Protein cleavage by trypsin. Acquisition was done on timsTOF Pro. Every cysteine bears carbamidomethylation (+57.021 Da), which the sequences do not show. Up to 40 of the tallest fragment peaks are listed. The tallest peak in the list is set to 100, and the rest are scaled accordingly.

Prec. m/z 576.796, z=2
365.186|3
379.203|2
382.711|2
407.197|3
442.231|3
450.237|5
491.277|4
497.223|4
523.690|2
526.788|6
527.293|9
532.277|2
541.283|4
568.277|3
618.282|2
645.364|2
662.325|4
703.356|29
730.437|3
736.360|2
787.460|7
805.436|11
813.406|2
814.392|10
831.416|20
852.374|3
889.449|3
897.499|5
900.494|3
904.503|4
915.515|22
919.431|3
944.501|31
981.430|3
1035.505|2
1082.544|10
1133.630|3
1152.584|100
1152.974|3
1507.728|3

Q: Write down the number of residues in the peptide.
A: Number of residues: 11.

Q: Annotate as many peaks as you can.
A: 491.277 (y(5)), 703.356 (y(7) +PD), 831.416 (y(8) +Q), 944.501 (y(9) +I), 541.283 (y(10)^2 +H), 450.237 (b(4)), 662.325 (b(6) +PD), 813.406 (y(8)-H2O), 814.392 (y(8)-NH3), 532.277 (y(10)-H2O^2), 568.277 (prec-NH3^2)

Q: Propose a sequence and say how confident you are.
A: AHIQPDSGLSK, probability 99%

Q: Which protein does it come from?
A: Ubiquitin carboxyl-terminal hydrolase (PDIGIT_LOCUS1918, A0A9W4XEG6), residues 98 to 108.